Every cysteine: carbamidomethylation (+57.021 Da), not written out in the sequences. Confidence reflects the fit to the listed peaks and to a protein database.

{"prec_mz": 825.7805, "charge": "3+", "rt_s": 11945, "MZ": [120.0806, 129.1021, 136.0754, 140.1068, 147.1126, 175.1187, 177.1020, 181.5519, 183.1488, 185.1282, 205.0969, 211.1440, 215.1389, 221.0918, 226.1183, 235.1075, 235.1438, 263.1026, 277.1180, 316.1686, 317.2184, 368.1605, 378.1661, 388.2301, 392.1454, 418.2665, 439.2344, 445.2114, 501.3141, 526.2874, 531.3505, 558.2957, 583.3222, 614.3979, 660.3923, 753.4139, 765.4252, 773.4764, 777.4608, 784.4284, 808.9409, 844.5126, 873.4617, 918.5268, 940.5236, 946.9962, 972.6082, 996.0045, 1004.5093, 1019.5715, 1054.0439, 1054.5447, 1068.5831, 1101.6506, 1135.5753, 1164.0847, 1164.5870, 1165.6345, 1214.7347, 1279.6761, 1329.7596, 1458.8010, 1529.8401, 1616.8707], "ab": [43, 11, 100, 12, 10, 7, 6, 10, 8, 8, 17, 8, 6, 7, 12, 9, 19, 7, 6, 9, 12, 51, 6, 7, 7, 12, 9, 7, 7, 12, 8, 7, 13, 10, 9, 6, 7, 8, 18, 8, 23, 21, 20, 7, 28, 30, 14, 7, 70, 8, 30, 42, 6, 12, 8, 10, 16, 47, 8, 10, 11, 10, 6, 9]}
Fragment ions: 175.12 y1 +R; 388.23 y3 +VN; 501.31 y4 +L; 614.40 y5 +L; 777.46 y6 +Y; 940.52 y7 +Y; 1068.58 y8 +Q; 1165.63 y9 +P; 583.32 y9^2; 1279.68 y10 +N; 185.13 b2 +IA; 316.17 b3 +M; 558.30 b5 +LE; 445.21 int AMLE; 526.29 int PLTVD; 136.08 Y immonium
Sequence: IAMLEPLTVDLNPQYYLLVNR
Probability: 99%
Modified residues: none
Molecular formula: C114H183N27O32S
Monoisotopic mass: 2474.3243 Da
Explained intensity: 30%
Bonds covered: 12 of 20
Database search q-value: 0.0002
Organism: Homo sapiens
Likely interfering peptide: FGYVDFESAEDLEKALELTGLK [z=3] - 147.11 y1; 205.10 b2; 317.22 y3; 368.16 b3; 418.27 y4; 531.35 y5; 660.39 y6; 773.48 y7; 844.51 y8; 972.61 y9; 1101.65 y10; 1214.73 y11; 1329.76 y12; 1458.80 y13; 1529.84 y14; 1616.87 y15

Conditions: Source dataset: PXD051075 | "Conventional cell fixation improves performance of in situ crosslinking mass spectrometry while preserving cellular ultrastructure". The study's record names Escherichia coli and Homo sapiens. The proteins had been digested by trypsin. The instrument was Orbitrap Eclipse, and the fragmentation method was HCD.